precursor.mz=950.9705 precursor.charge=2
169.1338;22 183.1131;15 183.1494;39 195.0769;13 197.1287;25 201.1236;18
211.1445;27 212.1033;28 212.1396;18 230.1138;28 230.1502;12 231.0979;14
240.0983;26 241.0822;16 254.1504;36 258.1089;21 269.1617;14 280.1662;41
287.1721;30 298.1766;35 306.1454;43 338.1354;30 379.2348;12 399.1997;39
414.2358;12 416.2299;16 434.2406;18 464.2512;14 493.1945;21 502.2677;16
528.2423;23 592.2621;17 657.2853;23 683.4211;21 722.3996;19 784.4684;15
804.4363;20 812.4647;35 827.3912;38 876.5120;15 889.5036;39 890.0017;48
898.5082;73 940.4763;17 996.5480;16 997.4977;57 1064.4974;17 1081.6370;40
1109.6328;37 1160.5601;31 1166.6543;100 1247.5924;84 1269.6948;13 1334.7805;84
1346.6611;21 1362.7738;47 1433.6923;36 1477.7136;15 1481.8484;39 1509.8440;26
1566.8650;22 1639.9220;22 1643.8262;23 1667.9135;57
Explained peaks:
230.1138: a2
240.0983: b2-H2O
241.0822: b2-NH3
258.1089: b2
280.1662: int PLS-H2O
298.1766: int PLS
338.1354: b3-NH3
399.1997: y3
528.2423: y4
657.2853: y5
827.3912: y7
940.4763: y8
997.4977: y9
1160.5601: y10
1247.5924: y11
1346.6611: y12
1433.6923: y13
1643.8262: y15
Best candidate: QEPLSVSYGLGIEEHDK
Certainty: high, 99%
Modified residues: none
Formula: C83H129N21O30
Calculated monoisotopic mass: 1899.9214 Da
Explained intensity: 31%
Backbone bonds with an ion: 11 of 16
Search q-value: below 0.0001
Protein's organism: Fusobacterium nucleatum
Precursor neutral mass: 1899.926 Da

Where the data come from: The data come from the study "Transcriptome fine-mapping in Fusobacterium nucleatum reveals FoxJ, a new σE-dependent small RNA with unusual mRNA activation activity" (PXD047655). The biological material was derived from Fusobacterium nucleatum subsp. nucleatum ATCC 23726. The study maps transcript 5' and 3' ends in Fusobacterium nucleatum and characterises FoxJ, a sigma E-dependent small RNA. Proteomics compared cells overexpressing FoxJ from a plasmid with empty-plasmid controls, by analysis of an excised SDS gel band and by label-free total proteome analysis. Recorded for this sample: strain: ATCC 23726; material: cells; genome: NZ_CP028109.1. Proteins were subjected to digestion with trypsin. Fragmentation by HCD; spectra measured on Orbitrap Fusion.